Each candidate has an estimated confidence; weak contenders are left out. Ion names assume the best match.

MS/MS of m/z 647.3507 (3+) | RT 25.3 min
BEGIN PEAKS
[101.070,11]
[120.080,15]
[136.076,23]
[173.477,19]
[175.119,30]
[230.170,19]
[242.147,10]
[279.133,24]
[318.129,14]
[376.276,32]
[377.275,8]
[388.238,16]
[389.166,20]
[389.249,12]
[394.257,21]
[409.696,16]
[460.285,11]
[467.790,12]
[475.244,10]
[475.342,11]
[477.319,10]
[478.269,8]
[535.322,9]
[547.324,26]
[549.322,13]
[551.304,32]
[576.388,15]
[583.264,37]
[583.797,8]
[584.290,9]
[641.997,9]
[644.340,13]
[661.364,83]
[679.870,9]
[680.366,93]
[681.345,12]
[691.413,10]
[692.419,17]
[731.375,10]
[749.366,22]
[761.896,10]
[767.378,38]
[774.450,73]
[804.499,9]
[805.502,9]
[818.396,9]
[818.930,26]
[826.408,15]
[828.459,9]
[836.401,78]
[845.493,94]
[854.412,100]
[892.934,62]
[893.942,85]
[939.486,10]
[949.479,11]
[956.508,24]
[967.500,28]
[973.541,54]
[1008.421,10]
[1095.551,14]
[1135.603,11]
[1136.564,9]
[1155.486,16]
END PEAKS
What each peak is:
b6: 854.412
y8: 845.493
y6: 661.364
b6-H2O: 836.401
y7: 774.450
y9: 973.541
b5: 767.378
b3: 551.304
y1: 175.119
b7: 967.500
y5: 547.324
y9-NH3: 956.508
Y immonium: 136.076
b5-H2O: 749.366
cleaved tag: 230.170
b2: 388.238
b8: 1095.551
y6-NH3: 644.340
y3: 389.249
y4: 460.285
Q immonium: 101.070
b7-H2O: 949.479
y8-NH3: 828.459
y9-H2O++: 478.269
Possible sequences:
  (+229.16)-SAYESSLQALNSATLR | confident
PTMs: a TMT 6/10/11-plex tag on the N-terminus; Calculated mass: 1939.0214 Da; Mass error: +4.6 ppm; Bond coverage: 12 of 15; Residues whose order the peaks leave open: S1-A2, E4-S5, T14-L15

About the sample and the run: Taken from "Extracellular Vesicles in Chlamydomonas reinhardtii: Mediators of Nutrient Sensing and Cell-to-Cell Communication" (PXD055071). Biological source: Chlamydomonas reinhardtii. Sample details: material: extracellular vesicles from culture medium. Digested with trypsin. Measured on Orbitrap Fusion (HCD).